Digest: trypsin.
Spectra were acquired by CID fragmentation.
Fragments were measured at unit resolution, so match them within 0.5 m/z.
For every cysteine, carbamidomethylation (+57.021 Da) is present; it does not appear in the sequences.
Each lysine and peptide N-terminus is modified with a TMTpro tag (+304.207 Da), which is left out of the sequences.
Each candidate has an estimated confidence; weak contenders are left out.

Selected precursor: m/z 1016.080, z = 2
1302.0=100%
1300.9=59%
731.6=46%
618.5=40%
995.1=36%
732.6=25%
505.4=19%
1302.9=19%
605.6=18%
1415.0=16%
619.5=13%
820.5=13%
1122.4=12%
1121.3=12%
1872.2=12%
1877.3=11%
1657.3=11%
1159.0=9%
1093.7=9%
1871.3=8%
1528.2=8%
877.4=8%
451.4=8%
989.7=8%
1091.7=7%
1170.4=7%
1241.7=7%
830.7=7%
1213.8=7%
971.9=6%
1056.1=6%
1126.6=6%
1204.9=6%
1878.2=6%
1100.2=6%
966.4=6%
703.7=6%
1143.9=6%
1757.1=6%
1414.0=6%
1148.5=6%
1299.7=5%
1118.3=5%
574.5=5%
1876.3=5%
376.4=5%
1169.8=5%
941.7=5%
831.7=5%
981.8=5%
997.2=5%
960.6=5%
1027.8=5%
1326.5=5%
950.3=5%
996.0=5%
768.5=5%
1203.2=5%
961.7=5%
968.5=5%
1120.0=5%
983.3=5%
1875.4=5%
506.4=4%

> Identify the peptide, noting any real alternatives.
AELIPLMEVTGVLEGR [very strong]

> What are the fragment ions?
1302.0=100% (unknown)
1300.9=59% (y12 or b9)
731.6=46% (y7 or b4)
618.5=40% (b3)
995.1=36% (unknown)
732.6=25% (unknown)
505.4=19% (b2)
1302.9=19% (unknown)
605.6=18% (unknown)
1415.0=16% (unknown)
619.5=13% (b3 13C)
820.5=13% (unknown)
1122.4=12% (unknown)
1121.3=12% (unknown)
1872.2=12% (unknown)
1877.3=11% (unknown)
1657.3=11% (unknown)
1159.0=9% (unknown)
1093.7=9% (unknown)
1871.3=8% (unknown)
1528.2=8% (unknown)
877.4=8% (unknown)
451.4=8% (unknown)
989.7=8% (unknown)
1091.7=7% (unknown)
1170.4=7% (unknown)
1241.7=7% (unknown)
830.7=7% (y8)
1213.8=7% (unknown)
971.9=6% (unknown)
1056.1=6% (unknown)
1126.6=6% (unknown)
1204.9=6% (unknown)
1878.2=6% (unknown)
1100.2=6% (unknown)
966.4=6% (unknown)
703.7=6% (a4)
1143.9=6% (unknown)
1757.1=6% (unknown)
1414.0=6% (y13)
1148.5=6% (unknown)
1299.7=5% (unknown)
1118.3=5% (unknown)
574.5=5% (unknown)
1876.3=5% (unknown)
376.4=5% (b1)
1169.8=5% (unknown)
941.7=5% (unknown)
831.7=5% (unknown)
981.8=5% (unknown)
997.2=5% (unknown)
960.6=5% (unknown)
1027.8=5% (unknown)
1326.5=5% (unknown)
950.3=5% (unknown)
996.0=5% (unknown)
768.5=5% (unknown)
1203.2=5% (unknown)
961.7=5% (unknown)
968.5=5% (unknown)
1120.0=5% (unknown)
983.3=5% (unknown)
1875.4=5% (unknown)
506.4=4% (b2 13C)